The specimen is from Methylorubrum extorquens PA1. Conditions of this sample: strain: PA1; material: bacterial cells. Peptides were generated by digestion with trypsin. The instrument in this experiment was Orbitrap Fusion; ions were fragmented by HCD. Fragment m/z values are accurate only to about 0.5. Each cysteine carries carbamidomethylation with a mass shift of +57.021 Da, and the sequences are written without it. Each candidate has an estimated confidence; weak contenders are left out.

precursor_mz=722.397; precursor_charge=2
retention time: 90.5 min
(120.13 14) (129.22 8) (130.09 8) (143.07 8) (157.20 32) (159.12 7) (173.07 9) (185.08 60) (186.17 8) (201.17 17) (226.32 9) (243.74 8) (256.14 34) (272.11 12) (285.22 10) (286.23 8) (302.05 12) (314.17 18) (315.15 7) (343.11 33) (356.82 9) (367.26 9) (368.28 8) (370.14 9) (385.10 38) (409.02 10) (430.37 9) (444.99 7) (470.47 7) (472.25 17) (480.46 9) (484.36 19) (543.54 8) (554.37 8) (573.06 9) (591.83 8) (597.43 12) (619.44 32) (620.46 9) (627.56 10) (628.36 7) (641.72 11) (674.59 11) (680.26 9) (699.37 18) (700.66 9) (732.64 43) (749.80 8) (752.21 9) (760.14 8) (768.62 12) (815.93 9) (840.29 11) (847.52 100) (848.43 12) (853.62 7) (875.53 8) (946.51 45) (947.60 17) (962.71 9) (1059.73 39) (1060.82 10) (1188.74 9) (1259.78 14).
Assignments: 120.13: Imm-F, 157.20: a2, 185.08: b2, 256.14: b3, 272.11: y2, 343.11: y3, 367.26: b4-H2O, 385.10: b4, 470.47: a5, 472.25: y4, 480.46: b5-H2O, 597.43: b6, 619.44: y5, 620.46: y5 13C, 732.64: y6, 847.52: y7, 848.43: y7 13C, 946.51: y8, 947.60: y8 13C, 1059.73: y9, 1060.82: y9 13C, 1188.74: y10, 1259.78: y11
ID: LAAELVDLFEAPR (confident)
PTMs: none; Elemental formula: C66H106N16O20; Calculated monoisotopic mass: 1442.7769 Da; Bonds covered: 10 of 12; Source protein: UDP-N-acetylglucosamine--N-acetylmuramyl-(pentapeptide) pyrophosphoryl-undecaprenol N-acetylglucosamine transferase (murG, A9VWV3); Location: 325-337; Species: Methylorubrum extorquens; Observed mass: 1442.779 Da; Residues the ladder does not order: L1-A2, P12-R13